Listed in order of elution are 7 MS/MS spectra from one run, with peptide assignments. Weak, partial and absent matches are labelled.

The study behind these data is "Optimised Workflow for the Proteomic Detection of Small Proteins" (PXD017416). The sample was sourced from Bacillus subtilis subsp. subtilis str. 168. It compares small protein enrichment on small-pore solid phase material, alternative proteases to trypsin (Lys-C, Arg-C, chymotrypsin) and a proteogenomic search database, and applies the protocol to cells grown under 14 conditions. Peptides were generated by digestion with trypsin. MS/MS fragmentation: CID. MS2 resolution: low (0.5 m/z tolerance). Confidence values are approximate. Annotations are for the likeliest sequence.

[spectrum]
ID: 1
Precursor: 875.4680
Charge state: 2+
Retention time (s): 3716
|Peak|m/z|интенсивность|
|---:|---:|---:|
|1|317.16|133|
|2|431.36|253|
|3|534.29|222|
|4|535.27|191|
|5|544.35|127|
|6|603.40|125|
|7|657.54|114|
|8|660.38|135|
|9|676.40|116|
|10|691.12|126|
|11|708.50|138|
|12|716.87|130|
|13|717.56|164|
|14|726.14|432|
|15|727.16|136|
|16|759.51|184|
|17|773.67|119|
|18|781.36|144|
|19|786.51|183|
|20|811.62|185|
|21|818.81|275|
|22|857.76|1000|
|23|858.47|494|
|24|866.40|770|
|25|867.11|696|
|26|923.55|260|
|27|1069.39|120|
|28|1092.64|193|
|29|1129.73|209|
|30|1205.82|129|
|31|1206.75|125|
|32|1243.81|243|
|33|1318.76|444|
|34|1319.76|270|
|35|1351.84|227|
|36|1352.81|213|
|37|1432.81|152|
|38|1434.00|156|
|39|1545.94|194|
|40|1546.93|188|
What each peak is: 759.51: y7, 1129.73: y11, 1243.81: y12 +N, 691.12: y13^2 +H, 726.14: y14^2 +A, 717.56: y14-18^2, 603.40: b5-18, 866.40: p-18^2
Rank 1: [Carbamidomethyl]-QIAHNAGLEGSVIVER 35% or other 65%

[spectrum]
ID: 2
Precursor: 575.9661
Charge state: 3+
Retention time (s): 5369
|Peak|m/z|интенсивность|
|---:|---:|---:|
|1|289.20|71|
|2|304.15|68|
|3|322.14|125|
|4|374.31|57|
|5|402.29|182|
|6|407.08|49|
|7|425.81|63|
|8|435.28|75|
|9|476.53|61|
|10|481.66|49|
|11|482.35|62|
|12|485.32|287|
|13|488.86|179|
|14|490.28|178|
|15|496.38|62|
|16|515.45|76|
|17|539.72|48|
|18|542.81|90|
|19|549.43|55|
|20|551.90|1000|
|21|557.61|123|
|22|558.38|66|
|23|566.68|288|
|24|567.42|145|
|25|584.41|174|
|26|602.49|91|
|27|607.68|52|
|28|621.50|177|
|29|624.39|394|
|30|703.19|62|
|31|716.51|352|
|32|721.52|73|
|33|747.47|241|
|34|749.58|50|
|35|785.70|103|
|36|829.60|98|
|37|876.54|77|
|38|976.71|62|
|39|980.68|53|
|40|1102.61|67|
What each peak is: 322.14: y2 +FR, 485.32: y3 +Y, 584.41: y4 +V, 747.47: y5 +Y, 374.31: y5^2, 876.54: y6 +E, 1102.61: y8 +PE, 551.90: y8^2, 785.70: y12^2, 624.39: b5, 425.81: b7^2 +PE, 490.28: b8^2 +E, 621.50: b10^2 +YV, 703.19: b11^2 +Y, 567.42: y4-17, 542.81: y8-18^2
Rank 1: [Carbamidomethyl]-VKEPLPEEYVYFR 65% or other 35%

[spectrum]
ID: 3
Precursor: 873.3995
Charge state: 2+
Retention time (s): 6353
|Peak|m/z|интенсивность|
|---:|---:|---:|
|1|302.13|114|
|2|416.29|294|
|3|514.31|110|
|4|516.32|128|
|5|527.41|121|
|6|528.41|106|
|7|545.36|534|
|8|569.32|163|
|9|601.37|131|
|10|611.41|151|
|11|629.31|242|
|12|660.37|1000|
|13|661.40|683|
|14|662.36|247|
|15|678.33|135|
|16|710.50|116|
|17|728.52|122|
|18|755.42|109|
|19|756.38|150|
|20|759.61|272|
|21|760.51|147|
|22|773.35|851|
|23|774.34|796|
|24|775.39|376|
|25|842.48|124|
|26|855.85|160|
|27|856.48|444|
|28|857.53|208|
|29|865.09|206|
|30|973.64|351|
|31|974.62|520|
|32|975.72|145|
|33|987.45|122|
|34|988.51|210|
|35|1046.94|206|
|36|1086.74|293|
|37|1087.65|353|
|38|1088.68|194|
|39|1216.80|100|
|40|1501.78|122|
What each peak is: 416.29: y4, 545.36: y5 +E, 759.61: y7 +VD, 973.64: y9 +VD, 1086.74: y10 +L, 773.35: b7, 987.45: b9 +VD, 527.41: y5-18, 755.42: b7-18, 660.37: y6 or b6, 760.51: y7+i
Rank 1: [Delta:H(2)C(2)]-DGGDC[Carbamidomethyl]ELVDVDEGIVK 25% or other 75%

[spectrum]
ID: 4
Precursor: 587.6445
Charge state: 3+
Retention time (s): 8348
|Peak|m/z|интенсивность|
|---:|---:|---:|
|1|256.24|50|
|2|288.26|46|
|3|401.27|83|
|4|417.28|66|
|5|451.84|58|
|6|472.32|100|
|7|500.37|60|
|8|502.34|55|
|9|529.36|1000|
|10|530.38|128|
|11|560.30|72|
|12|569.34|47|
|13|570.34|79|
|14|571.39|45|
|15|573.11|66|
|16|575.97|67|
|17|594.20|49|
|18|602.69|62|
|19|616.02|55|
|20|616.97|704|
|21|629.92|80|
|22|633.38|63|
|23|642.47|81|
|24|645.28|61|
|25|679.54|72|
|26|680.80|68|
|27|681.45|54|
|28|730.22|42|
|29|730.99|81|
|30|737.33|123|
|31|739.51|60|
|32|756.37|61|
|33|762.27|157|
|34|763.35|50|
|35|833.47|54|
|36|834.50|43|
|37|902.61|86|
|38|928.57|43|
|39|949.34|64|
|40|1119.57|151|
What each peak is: 288.26: y2 +LR, 401.27: y3 +L, 472.32: y4 +A, 529.36: y5 +G, 642.47: y6 +I, 756.37: y7 +N, 928.57: y9 +GD, 500.37: y10^2 +A, 633.38: b5, 762.27: b6 +E, 833.47: b7 +A, 1119.57: b10 +GDN, 560.30: b10^2, 616.97: b11^2 +I, 645.28: b12^2 +G, 680.80: b13^2 +A, 737.33: b14^2 +L, 256.24: a2, 530.38: y5+i, 763.35: b6+i
Rank 1: [Carbamidomethyl]-LLDYAEAGDNIGALLR 55% or LLD[Carbamidomethyl]YAEAGDNIGALLR 5% or other 40%
Localization is not certain.

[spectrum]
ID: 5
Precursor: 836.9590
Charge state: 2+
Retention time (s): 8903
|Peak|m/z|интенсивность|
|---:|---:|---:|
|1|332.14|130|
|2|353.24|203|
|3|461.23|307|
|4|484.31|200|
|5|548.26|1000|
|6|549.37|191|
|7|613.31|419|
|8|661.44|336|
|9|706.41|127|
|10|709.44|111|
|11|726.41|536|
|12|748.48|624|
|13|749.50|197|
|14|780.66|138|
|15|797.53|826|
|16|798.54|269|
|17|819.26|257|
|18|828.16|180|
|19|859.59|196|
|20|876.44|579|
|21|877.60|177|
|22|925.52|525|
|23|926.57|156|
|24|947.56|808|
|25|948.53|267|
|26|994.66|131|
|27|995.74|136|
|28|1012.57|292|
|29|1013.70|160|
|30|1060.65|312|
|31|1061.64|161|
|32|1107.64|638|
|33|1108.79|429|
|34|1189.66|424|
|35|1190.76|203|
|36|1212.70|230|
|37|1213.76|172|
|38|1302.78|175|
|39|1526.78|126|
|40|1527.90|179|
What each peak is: 332.14: y3 +NAK, 461.23: y4 +E, 548.26: y5 +S, 661.44: y6 +I, 748.48: y7 +S, 876.44: y8 +Q, 947.56: y9 +A, 1060.65: y10 +L, 1189.66: y11 +E, 1302.78: y12 +I, 484.31: b4, 613.31: b5 +E, 726.41: b6 +L, 797.53: b7 +A, 925.52: b8 +Q, 1012.57: b9 +S, 1212.70: b11 +IS, 1526.78: b14 +ENA, 353.24: b3-18, 709.44: b6-17, 994.66: b9-18, 1107.64: b10-18, 828.16: p-18^2, 549.37: y5+i, 749.50: y7+i, 798.54: b7+i, 877.60: y8+i, 926.57: b8+i, 948.53: y9+i, 1013.70: b9+i, 1061.64: y10+i, 1108.79: b10-18+i, 1190.76: y11+i, 1213.76: b11+i
Rank 1: [Carbamidomethyl]-LSLIELAQSISENAK 70% or other 30%

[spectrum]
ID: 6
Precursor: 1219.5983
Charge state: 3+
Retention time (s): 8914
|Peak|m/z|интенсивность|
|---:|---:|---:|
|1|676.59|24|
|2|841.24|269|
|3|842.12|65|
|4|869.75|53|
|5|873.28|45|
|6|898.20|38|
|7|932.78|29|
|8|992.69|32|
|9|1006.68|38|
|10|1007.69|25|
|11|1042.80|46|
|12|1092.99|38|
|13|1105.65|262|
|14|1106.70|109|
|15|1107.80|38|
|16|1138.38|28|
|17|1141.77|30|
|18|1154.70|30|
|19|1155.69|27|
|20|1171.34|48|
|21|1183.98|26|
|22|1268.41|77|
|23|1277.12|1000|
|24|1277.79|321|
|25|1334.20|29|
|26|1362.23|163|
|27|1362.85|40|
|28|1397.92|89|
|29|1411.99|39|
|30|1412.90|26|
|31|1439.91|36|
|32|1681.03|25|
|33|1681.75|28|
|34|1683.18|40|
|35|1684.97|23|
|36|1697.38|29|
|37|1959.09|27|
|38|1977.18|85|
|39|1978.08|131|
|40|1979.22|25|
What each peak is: 869.75: y7, 1154.70: y10 +IGD, 1411.99: y13 +GAE, 1681.03: y16 +PGD, 841.24: y16^2, 1092.99: y20^2, 1277.12: y24^2, 992.69: b9, 1105.65: b10 +L, 932.78: b17^2, 1977.18: b18 +I, 1959.09: b18-18, 1106.70: b10+i, 1155.69: y10+i, 1412.90: y13+i
Rank 1: FVEVMEEAGLPN[Deamidated]GVLNYIPGDGAEIGDFLVEHPK 20% or FVEVMEEAGLPNGVLN[Deamidated]YIPGDGAEIGDFLVEHPK 15% or other 65%
Localization is not certain.

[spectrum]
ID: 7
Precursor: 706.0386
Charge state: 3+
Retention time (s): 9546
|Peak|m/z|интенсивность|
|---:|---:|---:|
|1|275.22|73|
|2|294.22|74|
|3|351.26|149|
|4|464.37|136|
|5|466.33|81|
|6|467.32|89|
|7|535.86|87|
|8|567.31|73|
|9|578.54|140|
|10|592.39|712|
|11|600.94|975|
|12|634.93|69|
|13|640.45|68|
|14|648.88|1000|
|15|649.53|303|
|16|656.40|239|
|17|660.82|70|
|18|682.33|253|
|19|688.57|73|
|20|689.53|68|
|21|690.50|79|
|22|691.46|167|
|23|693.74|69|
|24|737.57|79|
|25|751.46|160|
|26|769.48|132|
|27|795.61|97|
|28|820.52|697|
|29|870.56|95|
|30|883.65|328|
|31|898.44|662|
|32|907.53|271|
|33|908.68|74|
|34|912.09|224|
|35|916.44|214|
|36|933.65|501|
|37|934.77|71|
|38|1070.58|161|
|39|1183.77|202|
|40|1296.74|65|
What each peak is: 294.22: y2 +FK, 351.26: y3 +G, 464.37: y4 +L, 592.39: y5 +Q, 820.52: y7 +LD, 933.65: y8 +I, 467.32: y8^2, 600.94: y11^2 +PGI, 907.53: y16^2, 466.33: b3 +[Delta:H(2)C(2)]-IYY, 567.31: b4 +T, 682.33: b5 +D, 769.48: b6 +S, 916.44: b7 +F, 1070.58: b9 +PG, 535.86: b9^2, 1296.74: b11 +II, 648.88: b11^2, 883.65: b15^2, 912.09: b16^2 +G, 690.50: y6-17, 751.46: b6-18, 898.44: b7-18, 275.22: a2, 1183.77: y11-17 or b10, 934.77: y8+i
Rank 1: [Delta:H(2)C(2)]-IYYTDSFPGIILDQLGFK 90%
Modifications: an acetaldehyde adduct on the N-terminus | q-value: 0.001